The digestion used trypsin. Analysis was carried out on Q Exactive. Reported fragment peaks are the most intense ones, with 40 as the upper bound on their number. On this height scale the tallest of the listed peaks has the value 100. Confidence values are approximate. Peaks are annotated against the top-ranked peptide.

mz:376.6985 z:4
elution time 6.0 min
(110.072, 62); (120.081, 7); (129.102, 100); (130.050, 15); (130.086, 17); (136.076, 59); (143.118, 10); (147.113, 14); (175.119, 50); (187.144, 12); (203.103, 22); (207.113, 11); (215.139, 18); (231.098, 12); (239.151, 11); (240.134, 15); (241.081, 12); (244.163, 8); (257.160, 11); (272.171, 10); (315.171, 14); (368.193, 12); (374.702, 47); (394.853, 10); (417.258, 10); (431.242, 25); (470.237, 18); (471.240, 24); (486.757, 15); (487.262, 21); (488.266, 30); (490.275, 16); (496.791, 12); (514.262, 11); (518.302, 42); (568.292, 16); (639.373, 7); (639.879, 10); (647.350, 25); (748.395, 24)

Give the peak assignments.
y1 (175.119) | y3 (417.258) | y4 (518.302) | y5 (647.350) | y6 (748.395) | y6++ (374.702) | y7++ (431.242) | b2 (257.160) | b4 (514.262) | y5-H2O++ (315.171) | y8-H2O++ (486.757) | b2-H2O (239.151) | b2-NH3 (240.134) | b2-H2O++ (120.081) | b3-NH3 (368.193)

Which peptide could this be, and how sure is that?
KQQEELTETNKR - 99%

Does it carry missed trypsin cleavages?
The chain stayed uncut after K1 and K11, which makes 2.

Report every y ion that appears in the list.
y1, y3, y4, y5, y6 and y7.

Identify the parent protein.
histidine kinase (MXAN_0712, Q1DEE3), residues 1188 to 1199.

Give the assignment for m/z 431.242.
m/z 431.242, ion y7++, the last 7 residues (LTETNKR), charge 2+.